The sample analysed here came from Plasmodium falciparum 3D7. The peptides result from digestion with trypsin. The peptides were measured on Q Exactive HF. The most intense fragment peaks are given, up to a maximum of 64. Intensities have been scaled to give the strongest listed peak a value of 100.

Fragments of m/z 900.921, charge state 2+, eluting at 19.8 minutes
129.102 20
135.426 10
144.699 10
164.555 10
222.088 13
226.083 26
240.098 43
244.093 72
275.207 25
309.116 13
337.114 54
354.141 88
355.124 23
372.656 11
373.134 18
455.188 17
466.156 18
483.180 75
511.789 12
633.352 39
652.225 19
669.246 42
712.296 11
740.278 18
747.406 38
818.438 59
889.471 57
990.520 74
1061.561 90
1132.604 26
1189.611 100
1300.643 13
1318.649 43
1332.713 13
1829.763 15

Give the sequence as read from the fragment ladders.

With m/z 900.921 and charge 2+, the precursor has a neutral mass of 1799.827 Da.

y-ion ladder, read starting at the C-terminus, from H2O plus a proton (19.018):
y2 275.207: +256.189 = a gap consistent with K + K
y 633.352: +358.145 = unidentified residues
y 747.406: +114.054 = N
y 818.438: +71.032 = A
y 889.471: +71.033 = A
y 990.520: +101.049 = T
y 1061.561: +71.041 = A
y 1132.604: +71.043 = A
y 1189.611: +57.007 = G
y 1318.649: +129.038 = E
Last y ion to whole peptide (MH+): 482.19 = unidentified residues

The b series is read from the N-terminus and starts from a proton (1.007):
b 240.098: +239.091 = unidentified residues
b 354.141: +114.043 = N
b 483.180: +129.039 = E
b 669.246: +186.066 = possibly W, or A + D, or E + G
b 740.278: +71.032 = A

So far the sequence reads <239.091>NEEGAATAAN<358.145><256.189>, with masses in place of the unread parts.

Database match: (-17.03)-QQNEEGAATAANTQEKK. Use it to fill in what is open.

(-17.03)-QQ accounts for the 239.091 gap (calc. 239.091).
TQE accounts for the 358.145 gap (calc. 358.149).
KK accounts for the 256.189 gap (calc. 256.190).
The peptide's calculated mass is 1799.829 Da.

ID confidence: very strong, 99%
Peak assignments:
1189.61 y12
1061.56 y10
354.14 b3
483.18 b4
990.52 y9
244.09 NE internal
818.44 y7
889.47 y8
337.11 b3-NH3
1318.65 y13
240.10 b2
669.25 b6
633.35 y5
747.41 y6
1132.60 y11
226.08 NE-H2O internal
275.21 y2
355.12 NEE-H2O internal
129.10 y1-H2O
652.23 b6-NH3
740.28 b7
466.16 b4-NH3
373.13 NEE internal
455.19 a4
222.09 b2-H2O
1300.64 y13-H2O